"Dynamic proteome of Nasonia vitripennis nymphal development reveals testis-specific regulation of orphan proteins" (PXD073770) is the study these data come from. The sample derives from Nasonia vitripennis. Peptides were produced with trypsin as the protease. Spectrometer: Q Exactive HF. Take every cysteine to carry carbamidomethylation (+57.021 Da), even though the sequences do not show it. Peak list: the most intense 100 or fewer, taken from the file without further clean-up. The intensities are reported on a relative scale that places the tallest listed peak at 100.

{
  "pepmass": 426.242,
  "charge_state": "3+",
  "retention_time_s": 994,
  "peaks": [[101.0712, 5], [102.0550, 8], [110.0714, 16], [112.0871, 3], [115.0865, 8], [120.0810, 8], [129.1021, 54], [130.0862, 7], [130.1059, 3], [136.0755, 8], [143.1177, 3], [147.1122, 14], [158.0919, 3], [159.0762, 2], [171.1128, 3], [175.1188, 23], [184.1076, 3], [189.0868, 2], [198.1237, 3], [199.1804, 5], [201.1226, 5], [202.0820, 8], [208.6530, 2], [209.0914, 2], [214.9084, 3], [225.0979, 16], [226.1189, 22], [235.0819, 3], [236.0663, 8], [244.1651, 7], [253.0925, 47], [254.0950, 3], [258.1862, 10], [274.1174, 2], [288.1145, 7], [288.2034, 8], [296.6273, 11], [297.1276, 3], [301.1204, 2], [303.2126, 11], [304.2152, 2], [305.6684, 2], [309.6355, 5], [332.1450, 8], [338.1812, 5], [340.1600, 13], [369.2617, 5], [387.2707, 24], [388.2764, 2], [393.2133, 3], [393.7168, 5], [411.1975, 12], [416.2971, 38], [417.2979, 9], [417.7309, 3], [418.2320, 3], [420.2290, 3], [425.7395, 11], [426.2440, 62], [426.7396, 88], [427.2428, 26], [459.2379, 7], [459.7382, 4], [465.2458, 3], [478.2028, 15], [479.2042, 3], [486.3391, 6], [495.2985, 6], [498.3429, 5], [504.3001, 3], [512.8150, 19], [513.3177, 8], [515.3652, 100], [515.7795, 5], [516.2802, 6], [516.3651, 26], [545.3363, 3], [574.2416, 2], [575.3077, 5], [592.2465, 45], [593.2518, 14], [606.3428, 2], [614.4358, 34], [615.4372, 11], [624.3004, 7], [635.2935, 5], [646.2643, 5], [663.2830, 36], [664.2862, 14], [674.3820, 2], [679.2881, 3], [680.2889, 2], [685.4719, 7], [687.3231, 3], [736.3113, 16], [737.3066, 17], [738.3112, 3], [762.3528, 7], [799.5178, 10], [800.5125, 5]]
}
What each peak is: y4 515.37, precursor(3+) 426.24, y1-H2O 129.10, b2 253.09, b5 592.25, y3 416.30, b6 663.28, y5 614.44, y4 iso1 516.37, internal PQ 226.12, y9(2+) 512.82, a2 225.10, imm H 110.07, b4 478.20, y1 147.11, b6 iso1 664.29, b5 iso1 593.25, internal PQN 340.16, internal PQNA 411.20, b5(2+) 296.63, y5 iso1 615.44, y2 303.21, y7 799.52, y4(2+) 258.19, y3 iso1 417.30, b6(2+) 332.15, y9(2+) iso1 513.32, b5-NH3(2+) 288.11, y6 685.47, b7 762.35, y1-NH3 130.09, internal VLR 369.26, imm Q 101.07, y4-NH3 498.34, internal AV 171.11, b4 iso1 479.20, internal AV-CO 143.12, b5(2+) iso1 297.13, b2 iso1 254.10, imm R-NH3 112.09, y1-H2O iso1 130.11, internal PQ-CO 198.12, b2-H2O 235.08, y9-NH3(2+) 504.30, b5-H2O 574.24, y2 iso1 304.22, y3(2+) 208.65
Peptide candidates:
1. DHPQNAVVLRK: 99%
PTMs: none; Elemental formula: C55H93N19O16; Backbone bonds with an ion: 8 of 10